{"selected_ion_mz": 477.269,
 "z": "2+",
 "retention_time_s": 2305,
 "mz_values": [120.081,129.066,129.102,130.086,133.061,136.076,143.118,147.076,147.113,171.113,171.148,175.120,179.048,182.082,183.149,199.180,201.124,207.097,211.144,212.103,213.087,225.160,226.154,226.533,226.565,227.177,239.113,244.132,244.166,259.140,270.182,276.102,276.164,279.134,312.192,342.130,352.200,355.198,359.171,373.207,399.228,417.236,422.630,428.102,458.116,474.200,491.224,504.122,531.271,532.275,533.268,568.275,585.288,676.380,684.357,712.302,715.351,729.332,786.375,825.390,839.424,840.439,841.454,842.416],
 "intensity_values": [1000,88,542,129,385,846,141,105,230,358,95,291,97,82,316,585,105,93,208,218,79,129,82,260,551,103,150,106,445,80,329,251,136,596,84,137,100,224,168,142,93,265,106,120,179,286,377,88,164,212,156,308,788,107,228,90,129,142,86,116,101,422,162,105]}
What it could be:
1) IGVVPDEPK	99%
Mods: none
Cleavages seen: 7 of 8
Source protein: ABC transporter ATP-binding protein (CBS1_02035, A0ABX5QV32)
Observed mass: 952.523 Da
What each peak is: y5 585.288, y1-H2O 129.102, y2 244.166, y8 840.439, b2 171.113, b3 270.182, y1 147.113, y6 684.357, y3-H2O 355.198, y3 373.207, a2 143.118, PDE internal 342.130, y1-NH3 130.086, y2-H2O 226.154

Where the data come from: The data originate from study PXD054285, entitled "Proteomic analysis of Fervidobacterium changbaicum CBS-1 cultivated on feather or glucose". Origin (species): Fervidobacterium changbaicum. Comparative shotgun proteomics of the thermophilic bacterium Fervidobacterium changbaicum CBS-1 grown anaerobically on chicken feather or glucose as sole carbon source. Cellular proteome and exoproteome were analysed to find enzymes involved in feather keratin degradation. Recorded for this sample: strain: CBS-1; genome: CP026721. The protease here was trypsin. Data acquired on Orbitrap Exploris 480.